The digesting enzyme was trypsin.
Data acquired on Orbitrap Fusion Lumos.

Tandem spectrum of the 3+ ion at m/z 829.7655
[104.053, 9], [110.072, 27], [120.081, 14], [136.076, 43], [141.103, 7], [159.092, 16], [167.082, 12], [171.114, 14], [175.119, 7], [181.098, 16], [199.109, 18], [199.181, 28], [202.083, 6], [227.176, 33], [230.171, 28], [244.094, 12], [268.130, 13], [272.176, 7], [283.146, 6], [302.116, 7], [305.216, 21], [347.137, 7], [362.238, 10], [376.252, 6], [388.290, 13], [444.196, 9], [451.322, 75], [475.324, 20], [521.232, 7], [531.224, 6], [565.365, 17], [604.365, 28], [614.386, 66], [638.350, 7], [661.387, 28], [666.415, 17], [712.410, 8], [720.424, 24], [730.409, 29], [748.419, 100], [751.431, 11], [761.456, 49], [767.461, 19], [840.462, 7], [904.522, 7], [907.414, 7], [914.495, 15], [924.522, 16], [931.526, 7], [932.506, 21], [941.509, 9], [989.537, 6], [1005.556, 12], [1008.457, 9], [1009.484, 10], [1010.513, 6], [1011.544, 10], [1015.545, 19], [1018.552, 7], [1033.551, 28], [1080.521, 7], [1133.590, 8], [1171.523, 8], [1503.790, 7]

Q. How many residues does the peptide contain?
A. It contains 17 residues.

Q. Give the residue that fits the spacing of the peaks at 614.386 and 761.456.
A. Here the gap is 147.070, a match for phenylalanine (F) with its residue mass of 147.068.

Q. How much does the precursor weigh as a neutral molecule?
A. 2486.275 Da [(m/z − 1.00728) × 3].

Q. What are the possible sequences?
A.
1) (+304.21)-GLEGSPSTPTMNSYFYK(+304.21), near certain

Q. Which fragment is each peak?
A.
- 104.053: immonium M
- 120.081: immonium F
- 136.076: immonium Y
- 171.114: int(TP-CO)
- 181.098: int(TP-H2O)
- 199.109: int(TP)
- 202.083: int(NS)
- 305.216: cleaved tag
- 362.238: b1
- 444.196: int(PTMN)
- 451.322: y1
- 475.324: b2
- 531.224: int(PTMNS)
- 604.365: b3
- 614.386: y2
- 661.387: b4
- 720.424: a5
- 730.409: b5-H2O
- 748.419: b5
- 761.456: y3
- 914.495: b7-H2O
- 924.522: y4
- 932.506: b7
- 1005.556: a8
- 1011.544: y5
- 1015.545: b8-H2O
- 1033.551: b8

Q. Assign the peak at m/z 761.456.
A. That peak, m/z 761.456, is y3: the last 3 residues (FYK), charge 1+.